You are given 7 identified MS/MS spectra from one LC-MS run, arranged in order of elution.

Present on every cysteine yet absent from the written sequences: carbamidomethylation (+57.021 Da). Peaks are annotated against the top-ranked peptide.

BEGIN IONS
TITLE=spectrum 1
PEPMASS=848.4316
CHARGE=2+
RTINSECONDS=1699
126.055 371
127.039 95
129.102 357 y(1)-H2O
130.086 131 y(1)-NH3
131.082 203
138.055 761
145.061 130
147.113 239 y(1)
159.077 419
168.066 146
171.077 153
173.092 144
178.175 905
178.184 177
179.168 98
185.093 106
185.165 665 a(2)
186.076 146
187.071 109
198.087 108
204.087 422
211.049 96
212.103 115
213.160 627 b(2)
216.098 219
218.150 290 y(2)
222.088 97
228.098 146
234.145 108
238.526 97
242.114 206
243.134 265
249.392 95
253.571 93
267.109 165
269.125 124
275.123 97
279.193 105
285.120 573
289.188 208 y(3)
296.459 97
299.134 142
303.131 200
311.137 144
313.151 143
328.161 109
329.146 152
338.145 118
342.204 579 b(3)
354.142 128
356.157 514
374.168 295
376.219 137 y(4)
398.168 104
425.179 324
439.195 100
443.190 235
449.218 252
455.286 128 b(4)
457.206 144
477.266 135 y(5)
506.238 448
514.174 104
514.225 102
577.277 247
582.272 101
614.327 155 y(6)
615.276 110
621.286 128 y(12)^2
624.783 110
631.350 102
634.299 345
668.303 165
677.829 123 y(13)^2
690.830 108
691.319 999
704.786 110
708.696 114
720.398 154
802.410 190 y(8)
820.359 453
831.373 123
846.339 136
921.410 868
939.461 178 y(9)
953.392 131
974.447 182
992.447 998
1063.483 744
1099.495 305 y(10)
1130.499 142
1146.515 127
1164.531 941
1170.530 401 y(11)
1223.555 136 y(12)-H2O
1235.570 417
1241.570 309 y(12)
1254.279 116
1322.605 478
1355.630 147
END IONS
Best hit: VIEIAACHSTHTSAAK 99%
Formula: C71H118N22O24S; Monoisotopic mass: 1694.8410 Da; Mass error: +4.5 ppm; Matched intensity: 22%; From protein: RCC1 and BTB domain-containing protein 1 (Rcbtb1, Q6NXM2); Species: Mus musculus; Stretches of unproven order: V1-I2, S9-T10

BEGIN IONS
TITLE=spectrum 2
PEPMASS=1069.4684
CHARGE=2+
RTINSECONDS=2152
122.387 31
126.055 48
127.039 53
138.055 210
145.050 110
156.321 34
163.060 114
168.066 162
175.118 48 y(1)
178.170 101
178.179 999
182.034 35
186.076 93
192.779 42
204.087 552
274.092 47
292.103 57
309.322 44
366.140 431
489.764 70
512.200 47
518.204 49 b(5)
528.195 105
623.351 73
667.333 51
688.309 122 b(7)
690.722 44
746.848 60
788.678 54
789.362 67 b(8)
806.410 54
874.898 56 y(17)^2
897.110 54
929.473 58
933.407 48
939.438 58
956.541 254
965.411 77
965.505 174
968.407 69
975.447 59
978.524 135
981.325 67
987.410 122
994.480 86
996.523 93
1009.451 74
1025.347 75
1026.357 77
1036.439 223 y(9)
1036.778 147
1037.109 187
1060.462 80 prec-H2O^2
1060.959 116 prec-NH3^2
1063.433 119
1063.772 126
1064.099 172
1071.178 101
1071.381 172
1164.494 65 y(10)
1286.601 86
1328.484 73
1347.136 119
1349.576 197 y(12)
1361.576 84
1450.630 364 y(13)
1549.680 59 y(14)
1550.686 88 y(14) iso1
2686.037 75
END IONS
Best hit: TCQGAAVTGQQCEGTGEEVR 90%
Formula: C82H136N28O35S2; Monoisotopic mass: 2136.9164 Da; Mass error: +2.7 ppm; Matched intensity: 19%; From protein: Adhesion G protein-coupled receptor B3 (Adgrb3, Q80ZF8); Species: Mus musculus; Stretches of unproven order: T1-Q3, G4-A5, G9-Q10, C12-V19

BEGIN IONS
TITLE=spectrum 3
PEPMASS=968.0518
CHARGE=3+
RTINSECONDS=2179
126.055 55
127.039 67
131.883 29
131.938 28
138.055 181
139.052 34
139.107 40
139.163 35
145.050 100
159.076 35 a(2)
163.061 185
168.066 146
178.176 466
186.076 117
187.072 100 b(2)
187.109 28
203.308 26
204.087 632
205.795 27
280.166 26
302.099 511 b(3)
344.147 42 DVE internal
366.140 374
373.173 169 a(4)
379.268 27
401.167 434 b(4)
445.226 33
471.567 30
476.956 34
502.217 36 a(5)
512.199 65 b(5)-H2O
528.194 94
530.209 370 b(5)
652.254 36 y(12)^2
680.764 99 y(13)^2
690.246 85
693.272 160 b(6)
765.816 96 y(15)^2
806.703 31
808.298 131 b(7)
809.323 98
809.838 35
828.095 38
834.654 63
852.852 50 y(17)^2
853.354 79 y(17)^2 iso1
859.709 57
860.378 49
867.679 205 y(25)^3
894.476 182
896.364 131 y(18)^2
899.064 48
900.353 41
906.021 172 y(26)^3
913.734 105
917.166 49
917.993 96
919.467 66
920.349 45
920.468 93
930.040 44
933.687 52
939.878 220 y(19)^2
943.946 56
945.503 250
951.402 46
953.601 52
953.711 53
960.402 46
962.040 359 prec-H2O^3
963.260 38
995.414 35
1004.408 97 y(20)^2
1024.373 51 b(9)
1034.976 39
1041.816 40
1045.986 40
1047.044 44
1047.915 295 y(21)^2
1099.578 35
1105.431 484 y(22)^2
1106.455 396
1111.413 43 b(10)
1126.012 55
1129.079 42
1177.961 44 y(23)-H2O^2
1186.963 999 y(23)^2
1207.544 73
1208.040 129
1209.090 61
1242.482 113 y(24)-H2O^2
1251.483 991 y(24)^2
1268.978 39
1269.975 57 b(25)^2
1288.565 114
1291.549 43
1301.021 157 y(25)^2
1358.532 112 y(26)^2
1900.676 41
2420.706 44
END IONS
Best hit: DADVEYDSESSSSGLGHSSDDSSSHGCK 99%
Formula: C112H168N34O55S; Monoisotopic mass: 2901.1115 Da; Mass error: +7.6 ppm; Matched intensity: 54%; From protein: Sorting nexin-10 (Snx10, Q9CWT3); Species: Mus musculus; Stretches of unproven order: D1-A2, G14-L15, H17-H25, G26-K28

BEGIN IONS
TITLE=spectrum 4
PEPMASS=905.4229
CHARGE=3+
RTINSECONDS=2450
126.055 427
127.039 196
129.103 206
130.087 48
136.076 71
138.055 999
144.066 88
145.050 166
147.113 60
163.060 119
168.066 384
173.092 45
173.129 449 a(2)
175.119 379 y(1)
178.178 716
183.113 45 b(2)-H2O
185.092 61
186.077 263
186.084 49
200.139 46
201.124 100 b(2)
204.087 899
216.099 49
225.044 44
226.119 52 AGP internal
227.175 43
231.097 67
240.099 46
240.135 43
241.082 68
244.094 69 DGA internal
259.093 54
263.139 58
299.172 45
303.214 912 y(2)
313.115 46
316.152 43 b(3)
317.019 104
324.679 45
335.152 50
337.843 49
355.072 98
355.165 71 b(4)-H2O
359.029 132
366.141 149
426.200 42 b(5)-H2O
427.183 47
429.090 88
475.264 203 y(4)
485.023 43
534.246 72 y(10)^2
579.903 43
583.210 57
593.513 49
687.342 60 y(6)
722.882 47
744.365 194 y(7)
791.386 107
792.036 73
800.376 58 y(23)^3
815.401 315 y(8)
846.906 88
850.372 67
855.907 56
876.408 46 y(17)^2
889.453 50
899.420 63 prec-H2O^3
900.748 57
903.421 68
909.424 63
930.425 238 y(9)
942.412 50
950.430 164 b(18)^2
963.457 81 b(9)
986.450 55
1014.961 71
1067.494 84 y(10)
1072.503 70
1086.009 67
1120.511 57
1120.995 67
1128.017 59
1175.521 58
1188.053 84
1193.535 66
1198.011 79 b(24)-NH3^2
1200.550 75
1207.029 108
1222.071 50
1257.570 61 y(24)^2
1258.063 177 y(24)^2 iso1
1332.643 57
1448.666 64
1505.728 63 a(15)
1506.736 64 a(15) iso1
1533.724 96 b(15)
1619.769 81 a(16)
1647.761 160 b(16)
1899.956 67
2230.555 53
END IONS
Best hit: SLDGAEFSRPASVSENHDAGPDGDKR 90%
Formula: C111H172N36O44; Monoisotopic mass: 2713.2328 Da; Mass error: +5.2 ppm; Matched intensity: 36%; Stretches of unproven order: S1-L2, G4-R9, P10-E15, P21-D22, G23-D24

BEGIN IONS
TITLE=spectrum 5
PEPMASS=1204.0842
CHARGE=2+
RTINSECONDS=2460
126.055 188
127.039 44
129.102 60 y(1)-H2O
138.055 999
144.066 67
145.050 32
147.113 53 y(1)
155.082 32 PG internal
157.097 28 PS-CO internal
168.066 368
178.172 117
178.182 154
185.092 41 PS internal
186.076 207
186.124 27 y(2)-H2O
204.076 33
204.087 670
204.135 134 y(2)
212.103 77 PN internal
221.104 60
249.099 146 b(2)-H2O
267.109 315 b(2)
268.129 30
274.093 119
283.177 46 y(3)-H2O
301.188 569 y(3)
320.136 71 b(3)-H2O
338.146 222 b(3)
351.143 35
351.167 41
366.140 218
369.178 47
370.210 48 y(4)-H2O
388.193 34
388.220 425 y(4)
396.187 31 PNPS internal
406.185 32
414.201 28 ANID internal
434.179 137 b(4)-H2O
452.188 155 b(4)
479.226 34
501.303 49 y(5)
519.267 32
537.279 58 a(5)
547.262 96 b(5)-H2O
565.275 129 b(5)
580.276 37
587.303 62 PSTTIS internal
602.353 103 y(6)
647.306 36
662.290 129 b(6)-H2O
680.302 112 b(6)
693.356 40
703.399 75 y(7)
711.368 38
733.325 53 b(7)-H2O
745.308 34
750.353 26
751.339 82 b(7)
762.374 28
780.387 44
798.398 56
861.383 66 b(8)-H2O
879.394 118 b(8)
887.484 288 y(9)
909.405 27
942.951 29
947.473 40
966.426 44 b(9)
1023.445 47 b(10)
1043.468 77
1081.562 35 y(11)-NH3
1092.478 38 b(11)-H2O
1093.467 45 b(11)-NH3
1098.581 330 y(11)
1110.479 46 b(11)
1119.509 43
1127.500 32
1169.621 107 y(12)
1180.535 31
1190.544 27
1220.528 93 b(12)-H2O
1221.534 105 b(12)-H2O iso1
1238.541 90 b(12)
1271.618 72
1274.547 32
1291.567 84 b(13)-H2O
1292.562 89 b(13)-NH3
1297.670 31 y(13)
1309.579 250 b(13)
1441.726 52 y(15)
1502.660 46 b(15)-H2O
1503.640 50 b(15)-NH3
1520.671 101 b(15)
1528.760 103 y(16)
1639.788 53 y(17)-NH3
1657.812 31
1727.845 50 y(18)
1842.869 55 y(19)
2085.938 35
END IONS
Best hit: EHANIDAQSGSQAPNPSTTISPGK 99%
Formula: C99H159N31O39; Monoisotopic mass: 2406.1411 Da; Mass error: +5.3 ppm; Matched intensity: 58%; From protein: NAD-dependent protein deacetylase sirtuin-2 (Sirt2, Q8VDQ8); Species: Mus musculus; Stretches of unproven order: E1-H2, P14-N15, P16-S17

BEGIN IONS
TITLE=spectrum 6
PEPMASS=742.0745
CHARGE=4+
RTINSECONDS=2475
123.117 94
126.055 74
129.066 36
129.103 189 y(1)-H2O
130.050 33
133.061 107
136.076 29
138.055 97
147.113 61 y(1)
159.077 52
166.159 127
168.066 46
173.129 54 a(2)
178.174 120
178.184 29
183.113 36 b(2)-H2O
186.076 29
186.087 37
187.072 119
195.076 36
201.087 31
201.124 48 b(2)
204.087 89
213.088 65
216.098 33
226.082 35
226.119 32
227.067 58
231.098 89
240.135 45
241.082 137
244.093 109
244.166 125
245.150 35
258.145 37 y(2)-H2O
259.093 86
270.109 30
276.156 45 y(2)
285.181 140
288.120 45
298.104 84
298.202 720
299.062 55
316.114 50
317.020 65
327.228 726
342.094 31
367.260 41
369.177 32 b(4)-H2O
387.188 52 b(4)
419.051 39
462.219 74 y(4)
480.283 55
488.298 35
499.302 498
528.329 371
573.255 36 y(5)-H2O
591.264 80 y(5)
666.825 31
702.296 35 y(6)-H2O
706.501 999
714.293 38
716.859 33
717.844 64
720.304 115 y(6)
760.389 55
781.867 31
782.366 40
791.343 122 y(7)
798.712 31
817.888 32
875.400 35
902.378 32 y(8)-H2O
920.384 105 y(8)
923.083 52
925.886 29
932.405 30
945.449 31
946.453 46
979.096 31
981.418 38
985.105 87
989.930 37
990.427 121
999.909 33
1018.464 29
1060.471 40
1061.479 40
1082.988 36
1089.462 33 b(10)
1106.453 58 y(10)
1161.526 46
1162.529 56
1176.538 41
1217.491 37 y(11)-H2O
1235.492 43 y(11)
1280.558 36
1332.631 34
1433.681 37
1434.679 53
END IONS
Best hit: VTEGVTEEEDKEAQGQEGEEAEEGEEK 90%
Formula: C118H185N31O58; Monoisotopic mass: 2964.2480 Da; Mass error: +7.0 ppm; Matched intensity: 15%; From protein: Neurofilament heavy polypeptide (Nefh, P19246); Species: Mus musculus; Stretches of unproven order: V1-T2, E3-G4, V5-D10, K11-Q16, G18-E19, G24-E25

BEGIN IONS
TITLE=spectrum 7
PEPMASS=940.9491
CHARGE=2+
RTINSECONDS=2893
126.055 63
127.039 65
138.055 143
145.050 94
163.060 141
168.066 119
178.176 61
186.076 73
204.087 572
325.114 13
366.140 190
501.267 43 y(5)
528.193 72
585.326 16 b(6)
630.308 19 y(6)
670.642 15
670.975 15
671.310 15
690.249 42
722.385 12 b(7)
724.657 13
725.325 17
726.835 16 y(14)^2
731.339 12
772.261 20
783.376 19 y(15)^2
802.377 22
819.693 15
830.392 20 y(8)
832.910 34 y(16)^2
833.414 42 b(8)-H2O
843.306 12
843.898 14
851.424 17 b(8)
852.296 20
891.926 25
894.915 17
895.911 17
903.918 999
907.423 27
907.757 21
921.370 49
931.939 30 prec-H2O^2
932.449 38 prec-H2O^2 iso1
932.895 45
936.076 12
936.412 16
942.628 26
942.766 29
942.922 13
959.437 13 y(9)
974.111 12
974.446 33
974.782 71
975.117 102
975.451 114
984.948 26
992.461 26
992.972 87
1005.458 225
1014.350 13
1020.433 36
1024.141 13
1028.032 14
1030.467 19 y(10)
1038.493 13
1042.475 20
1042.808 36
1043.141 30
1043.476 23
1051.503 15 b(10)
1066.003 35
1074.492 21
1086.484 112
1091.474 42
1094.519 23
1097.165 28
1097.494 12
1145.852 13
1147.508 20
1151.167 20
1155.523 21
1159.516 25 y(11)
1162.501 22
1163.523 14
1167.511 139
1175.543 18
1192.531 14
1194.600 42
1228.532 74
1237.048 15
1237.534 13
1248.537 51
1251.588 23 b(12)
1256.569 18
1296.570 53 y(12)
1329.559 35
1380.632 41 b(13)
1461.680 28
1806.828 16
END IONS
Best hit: TDVLGVHEAEAEEPEAGK 90%
Formula: C79H125N21O32; Monoisotopic mass: 1879.8800 Da; Mass error: +2.0 ppm; Matched intensity: 9%; From protein: Kinase suppressor of Ras 1 (Ksr1, Q61097); Species: Mus musculus; Stretches of unproven order: T1-D2, G5-V6, A11-E12, P14-K18

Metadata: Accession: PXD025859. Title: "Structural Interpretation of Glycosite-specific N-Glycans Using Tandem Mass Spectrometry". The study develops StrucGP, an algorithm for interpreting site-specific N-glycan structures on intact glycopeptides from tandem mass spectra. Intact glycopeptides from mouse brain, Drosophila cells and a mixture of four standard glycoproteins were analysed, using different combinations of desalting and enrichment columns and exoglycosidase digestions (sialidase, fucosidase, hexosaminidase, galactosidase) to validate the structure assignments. Recorded for this sample: organism: Mus musculus; material: brain; treatment: hexosaminidase. Peptides were produced with trypsin as the protease. Run on Orbitrap Fusion Lumos, fragmented with HCD.